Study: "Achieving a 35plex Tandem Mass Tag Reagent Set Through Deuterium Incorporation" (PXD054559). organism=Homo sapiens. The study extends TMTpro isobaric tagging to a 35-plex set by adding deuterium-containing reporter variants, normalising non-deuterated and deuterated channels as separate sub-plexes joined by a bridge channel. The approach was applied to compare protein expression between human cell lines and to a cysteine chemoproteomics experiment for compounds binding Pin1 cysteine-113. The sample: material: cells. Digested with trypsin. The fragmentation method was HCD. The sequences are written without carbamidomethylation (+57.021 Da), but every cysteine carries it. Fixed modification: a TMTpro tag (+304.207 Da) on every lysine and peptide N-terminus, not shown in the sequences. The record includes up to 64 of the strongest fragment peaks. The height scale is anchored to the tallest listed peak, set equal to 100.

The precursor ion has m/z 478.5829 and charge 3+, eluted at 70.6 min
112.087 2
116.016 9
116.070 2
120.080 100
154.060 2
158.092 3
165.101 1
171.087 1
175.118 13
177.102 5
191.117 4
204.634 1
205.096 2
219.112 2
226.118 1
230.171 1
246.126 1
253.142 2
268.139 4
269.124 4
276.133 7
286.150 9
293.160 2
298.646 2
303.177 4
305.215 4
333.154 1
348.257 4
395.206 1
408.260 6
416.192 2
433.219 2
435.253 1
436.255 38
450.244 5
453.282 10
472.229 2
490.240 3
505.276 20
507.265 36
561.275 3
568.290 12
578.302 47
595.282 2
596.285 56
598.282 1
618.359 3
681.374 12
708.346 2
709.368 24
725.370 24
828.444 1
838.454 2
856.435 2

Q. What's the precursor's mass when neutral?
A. The m/z less the proton mass (1.00728), all multiplied by 3, is 1432.727 Da.

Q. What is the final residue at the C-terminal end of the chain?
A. R = arginine.

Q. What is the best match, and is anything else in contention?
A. MCLFAGFQR
Probability correct: 99%

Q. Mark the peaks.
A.
112.087  imm R-NH3
120.080  imm F
158.092  y1-NH3
175.118  y1
177.102  int GF-CO
191.117  int FA-CO
205.096  int GF
219.112  int FA
276.133  int FQ
286.150  y2-NH3
303.177  y2
305.215  whole tag
333.154  int GFQ
408.260  a1
433.219  y3-NH3
436.255  b1
450.244  y3
490.240  y4-NH3
507.265  y4
561.275  y5-NH3
568.290  a2
578.302  y5
596.285  b2
681.374  a3
708.346  y6-NH3
709.368  b3
725.370  y6
828.444  a4
838.454  y7
856.435  b4

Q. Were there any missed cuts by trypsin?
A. None present.

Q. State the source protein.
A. Heterogeneous nuclear ribonucleoprotein U (HNRNPU, Q00839), residues 593 to 601.